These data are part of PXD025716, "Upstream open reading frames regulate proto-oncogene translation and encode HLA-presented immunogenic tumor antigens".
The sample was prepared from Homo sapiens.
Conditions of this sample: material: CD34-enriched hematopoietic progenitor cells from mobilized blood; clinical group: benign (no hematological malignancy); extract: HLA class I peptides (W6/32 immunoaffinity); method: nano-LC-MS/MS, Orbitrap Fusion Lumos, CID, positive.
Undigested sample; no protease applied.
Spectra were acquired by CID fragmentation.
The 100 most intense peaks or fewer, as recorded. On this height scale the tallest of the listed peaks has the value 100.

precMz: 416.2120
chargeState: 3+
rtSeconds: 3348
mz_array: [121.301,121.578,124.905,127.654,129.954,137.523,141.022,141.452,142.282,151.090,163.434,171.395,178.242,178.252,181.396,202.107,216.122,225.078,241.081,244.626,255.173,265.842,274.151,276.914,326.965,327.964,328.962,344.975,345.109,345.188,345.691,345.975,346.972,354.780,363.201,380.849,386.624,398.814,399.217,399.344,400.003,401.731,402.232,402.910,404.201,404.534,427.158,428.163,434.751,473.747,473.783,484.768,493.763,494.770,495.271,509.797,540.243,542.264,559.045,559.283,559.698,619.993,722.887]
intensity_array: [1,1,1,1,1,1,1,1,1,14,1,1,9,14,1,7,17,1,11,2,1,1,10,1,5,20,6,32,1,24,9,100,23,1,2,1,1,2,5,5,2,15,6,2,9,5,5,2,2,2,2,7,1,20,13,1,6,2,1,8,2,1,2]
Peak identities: 345.188 -> y5(2+) | 401.731 -> y6(2+) | 494.770 -> y7(2+) | 559.283 -> y8(2+) | 241.081 -> b2-H2O | 427.158 -> b3-H2O | 540.243 -> b4-H2O | 473.747 -> b7-H2O(2+) | 345.691 -> y5(2+) M+1 | 402.232 -> y6(2+) M+1 | 428.163 -> b3-H2O M+1 | 495.271 -> y7(2+) M+1
Best hit: EEWLRLHTY
Match probability: 0.99
Alternatives: none
Modifications: none
Elemental formula: C58H83N15O16
Calculated monoisotopic mass: 1245.6142 Da
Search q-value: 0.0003
From protein: Valine--tRNA ligase (VARS1, P26640)
Position in protein: 143-151
Organism: Homo sapiens
Residues the ladder does not order: R5-Y9